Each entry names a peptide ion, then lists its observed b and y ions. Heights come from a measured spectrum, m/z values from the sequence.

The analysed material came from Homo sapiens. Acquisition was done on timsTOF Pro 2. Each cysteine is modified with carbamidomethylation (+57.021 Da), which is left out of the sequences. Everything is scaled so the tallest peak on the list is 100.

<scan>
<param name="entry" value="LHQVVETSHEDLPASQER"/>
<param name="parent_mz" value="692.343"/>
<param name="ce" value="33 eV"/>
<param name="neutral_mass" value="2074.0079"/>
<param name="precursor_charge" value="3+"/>
<m_z>251.150 379.209 478.277 516.267 577.346 580.788 590.289 638.302 687.342 694.844 778.889 799.376 800.426 807.436 848.910 894.468 912.940 915.453 1044.496 1369.634 1388.680</m_z>
<y>48 53 51 46 44 60 28 50 46 54 48 48 20 32 35 46 100 38 20 19 27</y>
<label>"b2" "b3" "b4" "b9(2+)" "b5" "b10(2+)" "y5" "b11(2+)" "y6" "b12(2+)" "b14(2+)" "y14(2+)" "y7" "b7" "y15(2+)" "b8" "y16(2+)" "y8" "y9" "y12" "b12"</label>
</scan>

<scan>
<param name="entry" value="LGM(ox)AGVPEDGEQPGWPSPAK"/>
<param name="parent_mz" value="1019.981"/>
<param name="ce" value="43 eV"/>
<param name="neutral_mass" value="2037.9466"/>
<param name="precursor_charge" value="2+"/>
<m_z>315.203 389.185 446.207 499.287 545.275 685.367 742.388 771.371 839.441 943.419 967.500 1072.462 1153.564 1200.520 1494.686 1540.674</m_z>
<y>45 82 13 69 90 33 42 65 40 51 50 100 15 57 14 35</y>
<label>"y3" "b4" "b5" "y5" "b6" "y6" "y7" "b8" "y8" "b10" "y9" "b11" "y11" "b12" "y14" "b15"</label>
</scan>

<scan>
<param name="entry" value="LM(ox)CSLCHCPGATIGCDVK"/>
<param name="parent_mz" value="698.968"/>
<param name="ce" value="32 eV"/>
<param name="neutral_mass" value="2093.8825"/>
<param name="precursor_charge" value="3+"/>
<m_z>246.181 421.157 508.189 509.255 521.239 539.701 578.260 589.271 616.738 621.273 652.256 657.800 691.344 737.815 781.304 792.392 837.873 863.429 917.889 918.363 920.451 991.406 1017.503 1078.394</m_z>
<y>35 63 52 58 29 56 55 49 32 38 91 39 50 48 51 62 54 47 66 100 48 73 56 68</y>
<label>"y2" "b3" "b4" "y10(2+)" "y4" "b8(2+)" "y5" "y11(2+)" "b10(2+)" "b5" "b11(2+)" "y12(2+)" "y6" "y13(2+)" "b6" "y7" "y15(2+)" "y8" "y16(2+)" "b7" "y9" "y17(2+)" "y10" "b8"</label>
</scan>

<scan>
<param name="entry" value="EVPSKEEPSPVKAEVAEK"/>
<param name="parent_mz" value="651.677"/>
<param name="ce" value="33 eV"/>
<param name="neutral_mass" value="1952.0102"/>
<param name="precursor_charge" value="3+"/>
<m_z>276.155 413.203 485.782 577.824 590.298 646.341 706.867 774.436 803.920 862.957 873.504 970.557 1057.589 1154.642</m_z>
<y>21 46 71 47 46 45 41 44 45 100 29 37 29 21</y>
<label>"y2" "b4" "y9(2+)" "y11(2+)" "b11(2+)" "y6" "y13(2+)" "y7" "b15(2+)" "y16(2+)" "y8" "y9" "y10" "y11"</label>
</scan>

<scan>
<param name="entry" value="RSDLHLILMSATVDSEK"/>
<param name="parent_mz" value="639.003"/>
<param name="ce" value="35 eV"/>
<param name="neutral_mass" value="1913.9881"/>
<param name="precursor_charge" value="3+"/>
<m_z>305.159 359.167 361.701 418.243 472.251 474.785 478.214 540.305 577.283 583.821 609.310 619.340 678.330 719.398 722.379 722.394 749.368 778.921 835.478 836.400 836.435 948.562 967.440 1079.603 1080.524 1166.635 1193.608</m_z>
<y>30 22 100 46 40 66 22 33 25 13 66 5 5 10 40 25 16 20 16 33 6 4 8 19 9 14 15</y>
<label>"b5(2+)" "b3" "b6(2+)" "b7(2+)" "b4" "b8(2+)" "y4" "b9(2+)" "y5" "b10(2+)" "b5" "b11(2+)" "y6" "b13(2+)" "y13(2+)" "b6" "y7" "y14(2+)" "b7" "y8" "y15(2+)" "b8" "y9" "b9" "y10" "b10" "y11"</label>
</scan>